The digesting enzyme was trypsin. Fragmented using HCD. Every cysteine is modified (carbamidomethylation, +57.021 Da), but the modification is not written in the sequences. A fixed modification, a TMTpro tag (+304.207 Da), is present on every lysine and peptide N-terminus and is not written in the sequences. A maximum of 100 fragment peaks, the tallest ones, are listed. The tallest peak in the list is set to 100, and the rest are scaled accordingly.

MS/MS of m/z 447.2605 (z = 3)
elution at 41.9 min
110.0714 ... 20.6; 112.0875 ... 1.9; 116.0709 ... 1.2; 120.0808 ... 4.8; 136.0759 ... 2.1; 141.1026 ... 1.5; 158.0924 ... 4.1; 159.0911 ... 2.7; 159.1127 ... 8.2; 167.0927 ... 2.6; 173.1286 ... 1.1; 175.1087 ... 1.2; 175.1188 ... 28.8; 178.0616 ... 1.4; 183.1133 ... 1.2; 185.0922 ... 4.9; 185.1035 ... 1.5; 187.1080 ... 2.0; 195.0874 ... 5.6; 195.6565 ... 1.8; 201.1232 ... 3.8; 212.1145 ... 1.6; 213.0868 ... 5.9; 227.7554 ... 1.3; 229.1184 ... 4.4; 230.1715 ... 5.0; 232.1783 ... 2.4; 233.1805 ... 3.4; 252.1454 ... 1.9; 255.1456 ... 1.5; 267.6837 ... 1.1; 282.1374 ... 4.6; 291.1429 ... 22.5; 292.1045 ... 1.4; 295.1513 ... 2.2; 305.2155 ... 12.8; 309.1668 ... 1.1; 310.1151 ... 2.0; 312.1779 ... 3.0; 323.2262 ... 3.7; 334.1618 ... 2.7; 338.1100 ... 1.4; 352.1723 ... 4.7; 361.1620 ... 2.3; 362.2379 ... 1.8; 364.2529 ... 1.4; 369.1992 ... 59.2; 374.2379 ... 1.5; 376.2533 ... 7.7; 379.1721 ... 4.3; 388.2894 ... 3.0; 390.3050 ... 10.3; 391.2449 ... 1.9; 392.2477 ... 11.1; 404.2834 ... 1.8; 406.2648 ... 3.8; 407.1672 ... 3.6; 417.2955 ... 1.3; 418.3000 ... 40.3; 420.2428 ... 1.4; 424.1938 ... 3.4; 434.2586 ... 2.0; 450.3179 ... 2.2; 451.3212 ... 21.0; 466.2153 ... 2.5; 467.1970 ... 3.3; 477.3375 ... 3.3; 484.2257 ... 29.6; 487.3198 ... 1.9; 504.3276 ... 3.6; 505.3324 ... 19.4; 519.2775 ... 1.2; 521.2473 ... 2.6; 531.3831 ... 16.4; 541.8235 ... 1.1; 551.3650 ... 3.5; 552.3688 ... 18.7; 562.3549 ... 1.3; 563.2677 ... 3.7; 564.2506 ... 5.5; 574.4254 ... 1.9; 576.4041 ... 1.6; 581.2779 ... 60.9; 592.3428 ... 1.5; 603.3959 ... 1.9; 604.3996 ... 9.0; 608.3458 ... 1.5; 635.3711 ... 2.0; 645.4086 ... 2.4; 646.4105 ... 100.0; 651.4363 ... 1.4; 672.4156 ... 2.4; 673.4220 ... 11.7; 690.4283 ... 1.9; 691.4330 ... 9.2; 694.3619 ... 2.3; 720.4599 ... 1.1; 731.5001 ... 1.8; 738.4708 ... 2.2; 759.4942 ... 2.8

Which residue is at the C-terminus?
It is arginine (R).

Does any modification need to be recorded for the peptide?
None.

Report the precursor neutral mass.
Using (m/z − 1.00728) × 3, the mass is 1338.760 Da.

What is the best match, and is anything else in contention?
  ILDIPDGHR - confident, 99%

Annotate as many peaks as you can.
110.0714 (Imm-H), 112.0875 (Imm-R-NH3), 158.0924 (y1-NH3), 167.0927 (int. GH-CO), 175.1188 (y1), 185.0922 (int. PD-CO), 185.1035 (y3++), 195.0874 (int. GH), 201.1232 (int. LD-CO), 213.0868 (int. PD), 229.1184 (int. LD), 282.1374 (y5-H2O++), 291.1429 (y5++), 295.1513 (y2-NH3), 305.2155 (cleaved tag), 310.1151 (int. DGH), 312.1779 (y2), 352.1723 (y3-NH3), 369.1992 (y3), 390.3050 (a1), 407.1672 (int. PDGH), 418.3000 (b1), 466.2153 (y4-H2O), 467.1970 (y4-NH3), 484.2257 (y4), 531.3831 (b2), 563.2677 (y5-H2O), 564.2506 (y5-NH3), 581.2779 (y5), 646.4105 (b3), 694.3619 (y6), 731.5001 (a4), 759.4942 (b4)

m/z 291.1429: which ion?
The peak at m/z 291.1429 is assigned to y5++, which represents the last 5 residues (PDGHR), charge 2+.

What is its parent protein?
Protein FAM117A (FAM117A, Q9C073), residues 237 to 245.

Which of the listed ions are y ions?
y1, y2, y3, y4, y5 and y6.

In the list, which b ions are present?
b1, b2, b3 and b4.